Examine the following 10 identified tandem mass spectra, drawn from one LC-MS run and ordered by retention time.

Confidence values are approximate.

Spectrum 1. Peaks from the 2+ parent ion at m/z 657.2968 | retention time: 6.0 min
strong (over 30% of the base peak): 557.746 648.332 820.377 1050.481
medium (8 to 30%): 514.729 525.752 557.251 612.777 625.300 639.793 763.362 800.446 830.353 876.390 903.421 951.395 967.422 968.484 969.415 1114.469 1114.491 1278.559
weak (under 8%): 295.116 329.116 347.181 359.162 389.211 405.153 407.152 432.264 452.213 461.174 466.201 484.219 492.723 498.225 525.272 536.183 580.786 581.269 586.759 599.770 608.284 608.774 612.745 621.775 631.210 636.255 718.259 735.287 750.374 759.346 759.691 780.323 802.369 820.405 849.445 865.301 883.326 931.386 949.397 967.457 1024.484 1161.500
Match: AQFM(+15.99)GDSELSGR (confidence 99%)
Matched peaks: {"y4": 432.26, "y9-CH4SO++": 452.21, "y9++": 484.22, "y10-CH4SO++": 525.75, "y10++": 557.75, "y11-H2O++": 612.78, "y11++": 621.78, "parent-CH4SO++": 625.30, "y6": 648.33, "b7-H2O": 735.29, "y7": 763.36, "y8-H2O": 802.37, "y8": 820.38, "b8-NH3": 865.30, "y9-CH4SO": 903.42, "y9-H2O": 949.40, "y9": 967.42, "y10": 1114.49}

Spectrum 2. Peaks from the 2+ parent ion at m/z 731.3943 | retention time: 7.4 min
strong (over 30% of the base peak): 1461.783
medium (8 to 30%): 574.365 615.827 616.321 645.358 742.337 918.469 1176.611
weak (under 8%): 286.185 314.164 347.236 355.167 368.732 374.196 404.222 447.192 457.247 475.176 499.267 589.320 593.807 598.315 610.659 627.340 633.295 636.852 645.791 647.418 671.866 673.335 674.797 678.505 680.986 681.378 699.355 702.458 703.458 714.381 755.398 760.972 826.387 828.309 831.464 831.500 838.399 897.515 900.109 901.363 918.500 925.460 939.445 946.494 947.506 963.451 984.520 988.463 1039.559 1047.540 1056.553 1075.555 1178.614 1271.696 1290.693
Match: TALTEDEKLNLSK (confidence 99%)
Matched peaks: {"y3": 347.24, "y5": 574.37, "y11-NH3++": 636.85, "y11++": 645.36, "y12-H2O++": 671.87, "y6": 702.46, "b7-H2O": 742.34, "y7": 831.50, "y9": 1075.56, "y10": 1176.61, "y11-H2O": 1271.70, "parent": 1461.78}

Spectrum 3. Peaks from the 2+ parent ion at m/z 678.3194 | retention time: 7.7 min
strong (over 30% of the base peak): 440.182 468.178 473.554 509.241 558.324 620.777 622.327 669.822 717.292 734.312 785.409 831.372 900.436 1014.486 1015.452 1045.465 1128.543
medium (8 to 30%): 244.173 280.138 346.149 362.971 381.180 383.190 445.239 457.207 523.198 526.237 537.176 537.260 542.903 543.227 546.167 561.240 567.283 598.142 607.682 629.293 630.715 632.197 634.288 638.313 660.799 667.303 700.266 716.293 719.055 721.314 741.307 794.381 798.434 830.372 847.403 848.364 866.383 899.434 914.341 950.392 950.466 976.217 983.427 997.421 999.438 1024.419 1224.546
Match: NNLDNYIQSM(+15.99)K (confidence 90%)
Matched peaks: {"y3": 381.18, "b4-NH3": 440.18, "b4": 457.21, "y4": 509.24, "y5-CH4SO": 558.32, "y5": 622.33, "b6-NH3": 717.29, "b6": 734.31, "b7-NH3": 830.37, "b7": 847.40, "y7": 899.43, "y8-CH4SO": 950.47, "b9-NH3": 1045.47}

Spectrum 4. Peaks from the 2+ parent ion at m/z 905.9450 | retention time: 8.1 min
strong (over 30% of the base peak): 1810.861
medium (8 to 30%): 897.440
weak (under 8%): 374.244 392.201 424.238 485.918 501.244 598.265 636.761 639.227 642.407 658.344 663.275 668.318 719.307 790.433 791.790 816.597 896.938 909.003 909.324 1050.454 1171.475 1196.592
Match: YLSHNAGYDSTDILNK (confidence 90%)
Matched peaks: {"y3": 374.24, "b4": 501.24, "b5-NH3": 598.27, "b6-H2O": 668.32, "b13++": 719.31, "y7": 790.43, "parent-H2O++": 896.94, "y11": 1196.59, "parent": 1810.86}

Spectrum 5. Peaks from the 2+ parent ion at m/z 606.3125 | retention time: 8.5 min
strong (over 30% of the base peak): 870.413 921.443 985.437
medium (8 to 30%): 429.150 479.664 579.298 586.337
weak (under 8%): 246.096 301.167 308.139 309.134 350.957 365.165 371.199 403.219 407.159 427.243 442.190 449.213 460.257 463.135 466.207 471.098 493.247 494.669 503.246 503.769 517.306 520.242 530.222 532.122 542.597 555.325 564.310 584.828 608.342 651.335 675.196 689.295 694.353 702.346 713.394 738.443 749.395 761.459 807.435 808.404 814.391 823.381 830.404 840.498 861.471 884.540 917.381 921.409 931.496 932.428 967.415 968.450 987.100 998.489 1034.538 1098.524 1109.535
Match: LIDGYAIM(+15.99)SGR (confidence 99%)
Matched peaks: {"internal DGYA": 407.16, "y4": 466.21, "y7-CH4SO": 749.40, "y8": 870.41, "y9-CH4SO": 921.44, "y9": 985.44, "y10": 1098.52}

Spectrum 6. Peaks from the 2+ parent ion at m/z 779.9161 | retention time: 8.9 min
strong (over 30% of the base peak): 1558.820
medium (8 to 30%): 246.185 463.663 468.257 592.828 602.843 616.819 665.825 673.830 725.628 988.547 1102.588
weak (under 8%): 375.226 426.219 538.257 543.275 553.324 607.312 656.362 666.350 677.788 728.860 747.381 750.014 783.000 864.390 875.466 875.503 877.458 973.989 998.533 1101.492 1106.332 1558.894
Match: IVDENIKWGEEVK (confidence 99%)
Matched peaks: {"y2": 246.19, "y3": 375.23, "y5-H2O": 543.28, "y10-H2O++": 607.31, "b6-H2O": 666.35, "y11++": 673.83, "y6": 747.38, "y7": 875.47, "y8": 988.55, "b8": 998.53, "y9": 1102.59, "parent": 1558.82}

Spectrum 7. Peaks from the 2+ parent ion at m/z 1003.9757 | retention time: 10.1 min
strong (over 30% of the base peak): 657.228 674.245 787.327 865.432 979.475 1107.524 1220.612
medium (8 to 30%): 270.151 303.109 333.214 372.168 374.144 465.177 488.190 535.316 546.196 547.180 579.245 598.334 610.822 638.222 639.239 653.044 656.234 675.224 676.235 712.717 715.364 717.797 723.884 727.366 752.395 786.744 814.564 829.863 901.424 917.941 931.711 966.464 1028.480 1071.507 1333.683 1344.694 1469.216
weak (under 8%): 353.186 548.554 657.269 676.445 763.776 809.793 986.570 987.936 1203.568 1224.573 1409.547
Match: (+42.01)-MENEQIIQNNDTTTSVK (confidence 99%)
Matched peaks: {"y3": 333.21, "y5": 535.32, "b4": 546.20, "b5-H2O": 656.23, "b5-NH3": 657.23, "b5": 674.25, "b6": 787.33, "y8": 865.43, "y9": 979.48, "b8": 1028.48, "y10": 1107.52, "y11-NH3": 1203.57, "y11": 1220.61, "y12": 1333.68}

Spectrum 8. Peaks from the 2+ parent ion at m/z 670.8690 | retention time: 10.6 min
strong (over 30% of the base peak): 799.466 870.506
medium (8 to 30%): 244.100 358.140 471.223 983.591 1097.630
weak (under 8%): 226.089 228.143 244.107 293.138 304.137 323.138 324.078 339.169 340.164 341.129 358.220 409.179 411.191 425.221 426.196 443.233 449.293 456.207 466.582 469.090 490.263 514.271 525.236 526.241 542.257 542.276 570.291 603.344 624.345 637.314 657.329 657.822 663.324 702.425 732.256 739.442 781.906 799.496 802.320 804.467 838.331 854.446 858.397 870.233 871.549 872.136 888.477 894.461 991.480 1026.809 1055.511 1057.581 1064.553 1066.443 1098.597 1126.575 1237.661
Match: NENIAPVIDVTR (confidence 99%)
Matched peaks: {"b3": 358.14, "b4": 471.22, "y4": 490.26, "b5-NH3": 525.24, "b5": 542.26, "y5": 603.34, "y6": 702.43, "y7": 799.47, "y8": 870.51, "y9": 983.59, "y10": 1097.63}

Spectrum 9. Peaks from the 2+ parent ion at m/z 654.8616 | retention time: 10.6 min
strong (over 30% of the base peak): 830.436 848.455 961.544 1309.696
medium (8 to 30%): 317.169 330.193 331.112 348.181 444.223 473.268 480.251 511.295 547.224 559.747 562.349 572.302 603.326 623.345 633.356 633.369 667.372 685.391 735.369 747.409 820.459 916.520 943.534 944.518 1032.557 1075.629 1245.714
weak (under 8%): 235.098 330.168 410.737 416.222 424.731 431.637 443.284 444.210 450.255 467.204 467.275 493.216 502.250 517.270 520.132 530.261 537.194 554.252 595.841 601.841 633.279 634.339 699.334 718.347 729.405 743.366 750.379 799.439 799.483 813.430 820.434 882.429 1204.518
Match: IYKDINTIIES (confidence 98%)
Matched peaks: {"y3-H2O": 330.17, "y3": 348.18, "b7-NH3++": 416.22, "b7++": 424.73, "internal DINT": 444.21, "b5": 633.36, "b6-H2O": 729.41, "b6": 747.41, "a7": 820.46, "b7-H2O": 830.44, "b7": 848.46, "b8-H2O": 943.53, "b8-NH3": 944.52, "b8": 961.54, "y9": 1032.56}

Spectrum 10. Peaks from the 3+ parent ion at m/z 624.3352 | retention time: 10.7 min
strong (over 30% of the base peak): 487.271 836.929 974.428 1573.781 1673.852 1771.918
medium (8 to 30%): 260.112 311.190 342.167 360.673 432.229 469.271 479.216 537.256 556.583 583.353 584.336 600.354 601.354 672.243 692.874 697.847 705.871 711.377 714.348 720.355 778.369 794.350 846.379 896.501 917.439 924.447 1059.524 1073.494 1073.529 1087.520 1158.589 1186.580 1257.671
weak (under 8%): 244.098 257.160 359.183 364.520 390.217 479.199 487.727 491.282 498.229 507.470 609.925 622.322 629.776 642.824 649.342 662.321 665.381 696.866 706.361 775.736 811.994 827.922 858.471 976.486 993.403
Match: VVVYNERDPAQIPWGK (confidence 99%)
Matched peaks: {"y3": 390.22, "y4": 487.27, "y5": 600.35, "b12++": 692.87, "y12-H2O++": 696.87, "y12++": 705.87, "y6-NH3": 711.38, "y14-H2O++": 827.92, "y14++": 836.93, "y8": 896.50, "y13": 1573.78, "y15": 1771.92}

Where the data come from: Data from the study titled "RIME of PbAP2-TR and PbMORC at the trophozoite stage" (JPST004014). Origin (species): Plasmodium berghei. The study asks which proteins interact with the transcriptional repressor PbAP2-TR and the putative chromatin remodeler PbMORC in asexual blood-stage Plasmodium berghei. GFP-tagged PbAP2-TR and PbMORC parasites, with pbap2-g disrupted, were collected from infected mouse blood at 12 h post infection (trophozoite stage) and subjected to RIME with an anti-GFP antibody. Wild-type parasites served as the control. Sample conditions: material: parasites from infected mouse whole blood; time: 12 h post infection (trophozoite stage); extract: anti-GFP chromatin immunoprecipitation (RIME). The sample was digested using trypsin.